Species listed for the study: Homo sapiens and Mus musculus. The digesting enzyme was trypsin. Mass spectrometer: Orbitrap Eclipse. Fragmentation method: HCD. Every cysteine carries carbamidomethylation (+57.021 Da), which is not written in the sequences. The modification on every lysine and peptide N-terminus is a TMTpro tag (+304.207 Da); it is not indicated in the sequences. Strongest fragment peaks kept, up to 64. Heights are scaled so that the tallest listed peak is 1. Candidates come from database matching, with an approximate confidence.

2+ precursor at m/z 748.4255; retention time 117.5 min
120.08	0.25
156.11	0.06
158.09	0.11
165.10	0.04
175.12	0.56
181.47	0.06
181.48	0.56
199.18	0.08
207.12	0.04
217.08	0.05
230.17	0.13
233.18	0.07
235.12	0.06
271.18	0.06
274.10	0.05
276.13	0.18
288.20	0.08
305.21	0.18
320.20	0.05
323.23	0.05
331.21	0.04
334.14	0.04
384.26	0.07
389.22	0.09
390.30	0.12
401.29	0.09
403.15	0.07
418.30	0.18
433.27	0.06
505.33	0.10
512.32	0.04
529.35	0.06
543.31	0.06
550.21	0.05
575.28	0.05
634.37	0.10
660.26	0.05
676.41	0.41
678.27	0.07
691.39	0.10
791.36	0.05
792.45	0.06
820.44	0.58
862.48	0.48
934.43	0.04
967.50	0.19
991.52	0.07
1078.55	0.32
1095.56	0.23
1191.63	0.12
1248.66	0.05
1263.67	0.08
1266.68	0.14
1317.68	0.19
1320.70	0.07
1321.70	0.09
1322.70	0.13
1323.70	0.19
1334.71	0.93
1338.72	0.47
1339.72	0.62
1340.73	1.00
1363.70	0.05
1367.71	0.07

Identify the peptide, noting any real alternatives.
1) LSEGEFQLIR, 0.99

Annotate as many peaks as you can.
120.08 F immonium
158.09 y1-NH3
175.12 y1
217.08 int SE
271.18 y2-NH3
274.10 int SEG
276.13 int FQ
288.20 y2
305.21 intact tag
334.14 int GEF
384.26 y3-NH3
389.22 int FQL
390.30 a1
401.29 y3
403.15 int SEGE
418.30 b1
505.33 b2
512.32 y4-NH3
529.35 y4
634.37 b3
676.41 y5
691.39 b4
792.45 a5
820.44 b5
862.48 y7
967.50 b6
991.52 y8
1078.55 y9
1095.56 b7

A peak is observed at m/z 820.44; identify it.
The signal at m/z 820.44 corresponds to b5, namely the first 5 residues (LSEGE), charge 1+.